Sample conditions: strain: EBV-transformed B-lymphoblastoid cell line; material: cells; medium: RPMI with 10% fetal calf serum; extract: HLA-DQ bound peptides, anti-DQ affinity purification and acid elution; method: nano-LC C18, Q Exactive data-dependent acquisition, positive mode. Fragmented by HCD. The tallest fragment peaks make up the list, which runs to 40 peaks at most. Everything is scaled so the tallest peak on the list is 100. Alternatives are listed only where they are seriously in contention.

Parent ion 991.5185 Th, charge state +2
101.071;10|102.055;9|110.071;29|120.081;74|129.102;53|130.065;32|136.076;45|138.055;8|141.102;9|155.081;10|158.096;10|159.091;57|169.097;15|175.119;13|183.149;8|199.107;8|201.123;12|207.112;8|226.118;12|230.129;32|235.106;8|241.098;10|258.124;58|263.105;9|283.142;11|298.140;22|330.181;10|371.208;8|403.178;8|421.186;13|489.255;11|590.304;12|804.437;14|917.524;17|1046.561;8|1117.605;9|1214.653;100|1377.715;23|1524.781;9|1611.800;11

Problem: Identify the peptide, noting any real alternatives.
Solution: WALSFYPAEITLTWQR
Estimated probability: 99%

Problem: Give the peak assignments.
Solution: 101.071: imm. Q, 102.055: imm. E, 120.081: imm. F, 136.076: imm. Y, 141.102: int PA-CO, 159.091: imm. W, 169.097: int PA, 175.119: y1, 201.123: int LS, 207.112: int SF-CO, 230.129: a2, 235.106: int SF, 258.124: b2, 298.140: int PAE, 371.208: b3, 489.255: y3, 590.304: y4, 804.437: y6, 917.524: y7, 1046.561: y8, 1117.605: y9, 1214.653: y10, 1377.715: y11, 1524.781: y12, 1611.800: y13

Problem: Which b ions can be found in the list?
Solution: b2 and b3.

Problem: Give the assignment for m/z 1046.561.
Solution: At m/z 1046.561: y8, corresponding to the last 8 residues (EITLTWQR), charge 1+.

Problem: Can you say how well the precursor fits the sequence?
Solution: Using the theoretical m/z of 991.5122, one obtains an error of +6.4 ppm.